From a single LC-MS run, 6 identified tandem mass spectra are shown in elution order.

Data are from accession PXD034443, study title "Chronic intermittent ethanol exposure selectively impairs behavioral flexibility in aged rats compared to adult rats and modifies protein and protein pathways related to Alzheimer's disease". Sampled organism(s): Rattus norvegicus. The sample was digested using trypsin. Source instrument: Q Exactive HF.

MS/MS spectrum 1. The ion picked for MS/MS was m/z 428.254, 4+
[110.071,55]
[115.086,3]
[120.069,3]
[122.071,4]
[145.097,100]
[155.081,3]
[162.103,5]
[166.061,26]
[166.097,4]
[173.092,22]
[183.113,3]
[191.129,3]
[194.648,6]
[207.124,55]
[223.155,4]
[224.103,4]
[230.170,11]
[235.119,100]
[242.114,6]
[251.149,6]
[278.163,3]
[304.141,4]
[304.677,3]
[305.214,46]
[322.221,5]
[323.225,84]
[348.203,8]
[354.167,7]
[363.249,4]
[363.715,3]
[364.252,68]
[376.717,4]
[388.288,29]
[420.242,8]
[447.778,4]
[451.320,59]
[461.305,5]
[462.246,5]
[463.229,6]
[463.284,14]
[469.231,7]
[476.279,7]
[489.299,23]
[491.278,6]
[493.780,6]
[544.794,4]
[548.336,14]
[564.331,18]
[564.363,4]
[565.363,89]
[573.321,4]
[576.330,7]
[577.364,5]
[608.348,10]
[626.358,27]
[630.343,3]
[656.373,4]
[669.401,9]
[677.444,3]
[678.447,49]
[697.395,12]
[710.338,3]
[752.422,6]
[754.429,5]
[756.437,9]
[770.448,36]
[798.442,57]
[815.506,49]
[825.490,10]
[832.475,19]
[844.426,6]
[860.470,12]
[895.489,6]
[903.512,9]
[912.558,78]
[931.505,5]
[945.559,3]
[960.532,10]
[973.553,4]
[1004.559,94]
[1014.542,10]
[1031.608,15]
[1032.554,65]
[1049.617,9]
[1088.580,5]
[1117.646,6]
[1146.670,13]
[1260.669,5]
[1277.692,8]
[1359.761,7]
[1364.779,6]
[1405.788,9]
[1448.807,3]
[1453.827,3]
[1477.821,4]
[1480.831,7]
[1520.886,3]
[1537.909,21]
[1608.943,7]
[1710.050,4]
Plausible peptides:
* [+304.2071]-TASPHPHLNK[+304.2071] (confidence 99%)
Modified residues: a TMTpro tag on the N-terminus and a TMTpro tag on K10
Explained intensity: 45%
Organism: Rattus norvegicus
Fragment assignments: 451.320 y(1); 565.363 y(2); 678.447 y(3); 815.506 y(4); 912.558 y(5); 1049.617 y(6); 1146.670 y(7); 564.331 b(3); 798.442 b(5); 895.489 b(6); 1032.554 b(7); 573.321 b(8)(2+); 630.343 b(9)(2+); 548.336 y(2)-17; 608.348 y(8)-18(2+); 1014.542 b(7)-18; 770.448 a(5); 1004.559 a(7); 348.203 internal PHL; 462.246 internal PHLN; 469.231 internal PHPH; 110.071 H immonium; 305.214 whole tag

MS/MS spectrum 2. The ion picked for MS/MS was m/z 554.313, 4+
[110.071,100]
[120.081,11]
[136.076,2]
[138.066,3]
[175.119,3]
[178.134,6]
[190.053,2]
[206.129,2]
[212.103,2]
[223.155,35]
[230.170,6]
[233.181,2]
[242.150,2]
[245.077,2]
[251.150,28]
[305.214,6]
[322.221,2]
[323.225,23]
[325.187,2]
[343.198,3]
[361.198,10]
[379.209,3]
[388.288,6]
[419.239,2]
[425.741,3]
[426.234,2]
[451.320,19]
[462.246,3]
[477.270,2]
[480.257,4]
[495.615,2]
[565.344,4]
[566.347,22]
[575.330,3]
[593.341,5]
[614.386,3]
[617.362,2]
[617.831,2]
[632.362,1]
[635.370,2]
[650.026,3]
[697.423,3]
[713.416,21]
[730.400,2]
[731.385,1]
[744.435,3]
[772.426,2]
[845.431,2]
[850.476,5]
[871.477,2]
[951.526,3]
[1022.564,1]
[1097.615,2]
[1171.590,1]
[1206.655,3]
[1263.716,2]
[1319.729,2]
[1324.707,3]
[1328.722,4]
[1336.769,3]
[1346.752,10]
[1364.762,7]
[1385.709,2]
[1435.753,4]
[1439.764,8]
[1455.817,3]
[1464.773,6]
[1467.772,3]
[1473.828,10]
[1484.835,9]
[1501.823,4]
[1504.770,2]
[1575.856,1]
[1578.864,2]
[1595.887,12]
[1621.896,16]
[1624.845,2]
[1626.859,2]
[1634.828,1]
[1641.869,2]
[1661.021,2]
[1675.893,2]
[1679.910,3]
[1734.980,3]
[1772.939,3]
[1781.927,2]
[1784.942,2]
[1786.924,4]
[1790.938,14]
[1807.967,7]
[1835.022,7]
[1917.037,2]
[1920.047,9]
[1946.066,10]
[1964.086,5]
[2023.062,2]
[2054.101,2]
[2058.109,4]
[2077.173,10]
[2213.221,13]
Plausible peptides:
* [+304.2071]-HLQTLHGTATHFDK[+304.2071] (confidence 99%)
Modified residues: a TMTpro tag on the N-terminus and a TMTpro tag on K14
Explained intensity: 39%
Organism: Rattus norvegicus
Fragment assignments: 451.320 y(1); 566.347 y(2); 713.416 y(3); 850.476 y(4); 425.741 y(4)(2+); 951.526 y(5); 1022.564 y(6); 1263.716 b(9); 632.362 b(9)(2+); 1364.762 b(10); 1501.823 b(11); 1641.869 y(12)-18; 1346.752 b(10)-18; 1336.769 a(10); 1473.828 a(11); 325.187 internal LQT-18; 343.198 internal LQT; 480.257 internal QTLH; 110.071 H immonium; 120.081 F immonium; 305.214 whole tag

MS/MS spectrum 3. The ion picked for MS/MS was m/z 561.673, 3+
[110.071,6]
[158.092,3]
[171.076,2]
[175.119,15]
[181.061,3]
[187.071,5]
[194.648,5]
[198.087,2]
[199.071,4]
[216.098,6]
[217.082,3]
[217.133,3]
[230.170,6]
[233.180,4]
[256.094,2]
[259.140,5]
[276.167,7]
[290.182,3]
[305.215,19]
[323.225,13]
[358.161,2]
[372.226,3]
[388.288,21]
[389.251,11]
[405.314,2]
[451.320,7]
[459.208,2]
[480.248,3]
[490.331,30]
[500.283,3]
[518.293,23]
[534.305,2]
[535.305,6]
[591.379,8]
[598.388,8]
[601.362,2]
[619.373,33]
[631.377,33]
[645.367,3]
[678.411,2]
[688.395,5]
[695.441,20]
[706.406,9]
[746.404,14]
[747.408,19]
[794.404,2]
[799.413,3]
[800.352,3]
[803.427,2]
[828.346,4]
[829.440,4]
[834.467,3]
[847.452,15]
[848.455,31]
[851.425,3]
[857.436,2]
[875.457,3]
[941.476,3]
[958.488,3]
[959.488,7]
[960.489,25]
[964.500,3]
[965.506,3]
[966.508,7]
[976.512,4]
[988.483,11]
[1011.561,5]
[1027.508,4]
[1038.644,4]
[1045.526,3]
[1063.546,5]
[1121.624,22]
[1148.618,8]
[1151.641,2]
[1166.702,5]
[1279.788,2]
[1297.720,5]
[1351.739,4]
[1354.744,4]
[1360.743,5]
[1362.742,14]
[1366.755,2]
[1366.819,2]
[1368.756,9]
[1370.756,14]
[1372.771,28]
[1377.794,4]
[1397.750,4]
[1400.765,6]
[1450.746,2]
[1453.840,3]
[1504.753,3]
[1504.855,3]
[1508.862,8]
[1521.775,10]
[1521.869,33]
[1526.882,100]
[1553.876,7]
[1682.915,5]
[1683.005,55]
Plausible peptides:
* [+304.2071]-AK[+304.2071]TEQLSAAR (confidence 90%)
Modified residues: a TMTpro tag on the N-terminus and a TMTpro tag on K2
Explained intensity: 13%
Fragment assignments: 175.119 y(1); 645.367 y(6); 875.457 y(8); 1038.644 b(4); 1166.702 b(5); 1279.788 b(6); 1366.819 b(7); 158.092 y(1)-17; 500.283 y(5)-17; 1683.005 prec; 305.215 whole tag

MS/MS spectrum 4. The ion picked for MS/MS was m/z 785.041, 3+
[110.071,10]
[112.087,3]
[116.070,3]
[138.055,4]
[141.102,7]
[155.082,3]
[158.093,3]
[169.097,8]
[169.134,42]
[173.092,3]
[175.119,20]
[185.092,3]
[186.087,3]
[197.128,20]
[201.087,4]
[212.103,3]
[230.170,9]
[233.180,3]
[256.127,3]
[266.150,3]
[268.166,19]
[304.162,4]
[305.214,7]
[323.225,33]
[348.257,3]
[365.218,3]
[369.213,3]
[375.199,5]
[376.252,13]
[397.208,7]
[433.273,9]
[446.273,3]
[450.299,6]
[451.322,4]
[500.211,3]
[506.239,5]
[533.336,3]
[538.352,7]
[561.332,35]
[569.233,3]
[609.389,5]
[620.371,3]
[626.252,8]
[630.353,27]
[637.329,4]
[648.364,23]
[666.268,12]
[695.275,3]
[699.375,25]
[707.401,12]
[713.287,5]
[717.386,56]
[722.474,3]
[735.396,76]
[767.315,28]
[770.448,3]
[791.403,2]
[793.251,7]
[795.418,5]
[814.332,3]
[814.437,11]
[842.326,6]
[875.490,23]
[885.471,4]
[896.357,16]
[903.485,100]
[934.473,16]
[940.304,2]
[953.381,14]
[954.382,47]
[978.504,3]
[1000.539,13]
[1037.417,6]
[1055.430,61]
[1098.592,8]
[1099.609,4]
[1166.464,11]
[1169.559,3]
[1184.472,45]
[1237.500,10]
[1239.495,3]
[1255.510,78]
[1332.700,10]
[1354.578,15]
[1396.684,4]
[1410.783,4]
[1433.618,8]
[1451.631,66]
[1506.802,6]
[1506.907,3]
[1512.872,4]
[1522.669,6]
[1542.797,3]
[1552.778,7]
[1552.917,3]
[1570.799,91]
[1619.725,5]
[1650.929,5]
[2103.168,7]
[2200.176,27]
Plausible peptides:
* [+304.2071]-AGQSSPAPVAETGETC[+57.0215]MAER (confidence 99%)
Modified residues: a TMTpro tag on the N-terminus and carbamidomethylation on C16
Explained intensity: 40%
Organism: Rattus norvegicus
Fragment assignments: 175.119 y(1); 304.162 y(2); 375.199 y(3); 506.239 y(4); 666.268 y(5); 767.315 y(6); 896.357 y(7); 953.381 y(8); 376.252 b(1); 433.273 b(2); 561.332 b(3); 648.364 b(4); 735.396 b(5); 903.485 b(7); 1000.539 b(8); 1099.609 b(9); 158.093 y(1)-17; 630.353 b(4)-18; 717.386 b(5)-18; 814.437 b(6)-18; 885.471 b(7)-18; 348.257 a(1); 533.336 a(3); 620.371 a(4); 707.401 a(5); 875.490 a(7); 266.150 internal PAP; 268.166 internal APV; 365.218 internal PAPV; 397.208 internal PVAE; 112.087 R-17 immonium; 305.214 whole tag

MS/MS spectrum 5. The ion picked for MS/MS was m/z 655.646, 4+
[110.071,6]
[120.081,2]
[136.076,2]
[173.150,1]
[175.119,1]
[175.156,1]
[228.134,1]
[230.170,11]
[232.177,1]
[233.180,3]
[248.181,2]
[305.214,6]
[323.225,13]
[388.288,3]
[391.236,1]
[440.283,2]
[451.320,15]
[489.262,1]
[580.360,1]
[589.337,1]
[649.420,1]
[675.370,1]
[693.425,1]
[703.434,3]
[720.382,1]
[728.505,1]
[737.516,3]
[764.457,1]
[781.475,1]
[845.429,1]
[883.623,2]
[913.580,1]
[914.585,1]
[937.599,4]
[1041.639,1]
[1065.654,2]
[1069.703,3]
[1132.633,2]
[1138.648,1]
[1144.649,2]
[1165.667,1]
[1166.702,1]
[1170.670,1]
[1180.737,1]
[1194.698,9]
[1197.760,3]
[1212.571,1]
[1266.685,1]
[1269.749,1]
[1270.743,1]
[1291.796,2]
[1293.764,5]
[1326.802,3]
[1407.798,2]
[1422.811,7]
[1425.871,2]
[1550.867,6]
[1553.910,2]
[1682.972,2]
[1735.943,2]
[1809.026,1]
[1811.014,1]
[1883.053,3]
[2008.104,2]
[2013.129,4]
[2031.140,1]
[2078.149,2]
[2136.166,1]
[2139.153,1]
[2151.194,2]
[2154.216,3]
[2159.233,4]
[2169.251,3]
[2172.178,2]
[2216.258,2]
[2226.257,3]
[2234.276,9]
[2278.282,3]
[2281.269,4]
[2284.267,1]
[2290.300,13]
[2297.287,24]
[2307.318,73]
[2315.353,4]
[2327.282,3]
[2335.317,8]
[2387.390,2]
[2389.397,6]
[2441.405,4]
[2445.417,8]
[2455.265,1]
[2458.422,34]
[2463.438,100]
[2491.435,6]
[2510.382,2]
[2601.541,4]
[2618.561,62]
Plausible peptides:
* [+304.2071]-K[+304.2071]AEQEVEQWK[+304.2071]K[+304.2071] (confidence 90%)
Modified residues: a TMTpro tag on the N-terminus, a TMTpro tag on K1, a TMTpro tag on K10 and a TMTpro tag on K11
Explained intensity: 14%
Organism: Rattus norvegicus
Fragment assignments: 451.320 y(1); 883.623 y(2); 1069.703 y(3); 1197.760 y(4); 1326.802 y(5); 1425.871 y(6); 1682.972 y(8); 1883.053 y(10); 737.516 b(1); 937.599 b(3); 1065.654 b(4); 1194.698 b(5); 1293.764 b(6); 1422.811 b(7); 1550.867 b(8); 2169.251 b(10); 1180.737 y(4)-17; 589.337 b(5)-17(2+); 1166.702 a(5); 305.214 whole tag

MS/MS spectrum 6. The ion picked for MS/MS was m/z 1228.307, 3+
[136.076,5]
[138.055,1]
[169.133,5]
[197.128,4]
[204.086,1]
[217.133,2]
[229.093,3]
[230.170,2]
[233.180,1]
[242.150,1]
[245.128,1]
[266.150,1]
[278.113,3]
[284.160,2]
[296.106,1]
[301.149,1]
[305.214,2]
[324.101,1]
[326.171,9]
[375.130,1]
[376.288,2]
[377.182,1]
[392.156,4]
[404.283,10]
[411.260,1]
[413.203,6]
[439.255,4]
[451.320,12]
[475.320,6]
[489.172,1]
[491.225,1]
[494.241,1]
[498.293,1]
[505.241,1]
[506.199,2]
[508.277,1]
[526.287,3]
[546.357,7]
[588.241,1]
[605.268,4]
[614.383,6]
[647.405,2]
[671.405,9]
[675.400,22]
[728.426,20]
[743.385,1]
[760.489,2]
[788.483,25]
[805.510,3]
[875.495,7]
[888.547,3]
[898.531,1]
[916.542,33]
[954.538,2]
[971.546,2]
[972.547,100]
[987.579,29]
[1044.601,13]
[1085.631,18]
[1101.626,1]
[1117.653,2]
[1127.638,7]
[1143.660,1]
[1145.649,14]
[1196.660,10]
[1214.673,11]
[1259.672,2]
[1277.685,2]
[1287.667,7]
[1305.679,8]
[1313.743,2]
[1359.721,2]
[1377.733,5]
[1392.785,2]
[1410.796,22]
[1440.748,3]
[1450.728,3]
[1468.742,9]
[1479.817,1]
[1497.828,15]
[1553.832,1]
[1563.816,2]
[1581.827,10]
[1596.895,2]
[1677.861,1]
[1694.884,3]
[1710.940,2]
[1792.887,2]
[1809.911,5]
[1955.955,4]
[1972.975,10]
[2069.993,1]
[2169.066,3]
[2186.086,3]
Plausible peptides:
* [+304.2071]-VAAELQAGTC[+57.0215]YINNYNVSPVELPFGGYK[+304.2071] (confidence 99%)
Modified residues: a TMTpro tag on the N-terminus, carbamidomethylation on C10 and a TMTpro tag on K28
Explained intensity: 93%
Organism: Rattus norvegicus
Fragment assignments: 451.320 y(1); 614.383 y(2); 671.405 y(3); 728.426 y(4); 875.495 y(5); 972.547 y(6); 1085.631 y(7); 1214.673 y(8); 1313.743 y(9); 1410.796 y(10); 1497.828 y(11); 1596.895 y(12); 1710.940 y(13); 404.283 b(1); 475.320 b(2); 546.357 b(3); 675.400 b(4); 788.483 b(5); 916.542 b(6); 987.579 b(7); 1044.601 b(8); 1145.649 b(9); 1305.679 b(10); 1468.742 b(11); 1581.827 b(12); 1809.911 b(14); 1972.975 b(15); 2186.086 b(17); 1196.660 y(8)-18; 1392.785 y(10)-18; 1479.817 y(11)-18; 898.531 b(6)-18; 1127.638 b(9)-18; 1287.667 b(10)-18; 1450.728 b(11)-18; 1563.816 b(12)-18; 1677.861 b(13)-18; 1792.887 b(14)-17; 1955.955 b(15)-17; 2069.993 b(16)-17; 2169.066 b(17)-17; 376.288 a(1); 647.405 a(4); 760.489 a(5); 888.547 a(6); 1117.653 a(9); 1277.685 a(10); 1440.748 a(11); 1553.832 a(12); 169.133 internal PV-28; 197.128 internal PV; 217.133 internal PF-28; 229.093 internal NN; 242.150 internal LQ; 245.128 internal PF; 266.150 internal VSP-18; 278.113 internal NY; 284.160 internal VSP; 296.106 internal C[+57.0215]Y-28; 301.149 internal NVS; 324.101 internal C[+57.0215]Y; 326.171 internal PVE; 377.182 internal YNV; 392.156 internal NNY; 413.203 internal SPVE; 439.255 internal PVEL; 491.225 internal NYNV; 505.241 internal YINN; 506.199 internal NNYN; 136.076 Y immonium; 305.214 whole tag